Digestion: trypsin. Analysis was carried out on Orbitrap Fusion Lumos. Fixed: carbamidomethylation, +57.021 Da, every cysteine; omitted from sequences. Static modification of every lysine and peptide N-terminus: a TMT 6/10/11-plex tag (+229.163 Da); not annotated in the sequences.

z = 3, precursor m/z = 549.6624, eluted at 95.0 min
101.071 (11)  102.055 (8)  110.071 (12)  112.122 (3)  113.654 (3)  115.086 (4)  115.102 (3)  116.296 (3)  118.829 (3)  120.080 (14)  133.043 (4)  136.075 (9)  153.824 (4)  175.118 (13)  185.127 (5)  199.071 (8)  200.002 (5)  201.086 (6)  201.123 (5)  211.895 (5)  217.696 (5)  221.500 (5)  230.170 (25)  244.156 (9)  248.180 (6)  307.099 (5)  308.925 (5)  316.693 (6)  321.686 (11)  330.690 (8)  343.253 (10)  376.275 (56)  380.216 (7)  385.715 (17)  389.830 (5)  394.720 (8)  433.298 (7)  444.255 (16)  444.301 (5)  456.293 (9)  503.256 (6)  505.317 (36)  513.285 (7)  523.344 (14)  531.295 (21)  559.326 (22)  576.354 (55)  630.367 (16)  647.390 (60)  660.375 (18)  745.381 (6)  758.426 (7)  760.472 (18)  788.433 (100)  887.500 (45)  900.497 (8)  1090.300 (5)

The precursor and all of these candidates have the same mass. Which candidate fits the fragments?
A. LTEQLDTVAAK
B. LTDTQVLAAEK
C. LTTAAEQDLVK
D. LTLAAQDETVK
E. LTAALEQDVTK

B
b and y ions that find a matching peak: 3 for A, 11 for B, 3 for C, 3 for D and 4 for E.

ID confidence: 99%
Ion assignments: 376.275 (y1 +K), 505.317 (y2 +E), 576.354 (y3 +A), 647.390 (y4 +A), 760.472 (y5 +L), 343.253 (b1 +L), 444.301 (b2 +T), 559.326 (b3 +D), 660.375 (b4 +T), 788.433 (b5 +Q), 887.500 (b6 +V), 244.156 (y2-H2O++), 630.367 (y4-NH3), 185.127 (int. LA), 201.086 (int. AE), 101.071 (immonium Q), 102.055 (immonium E), 230.170 (tag ion)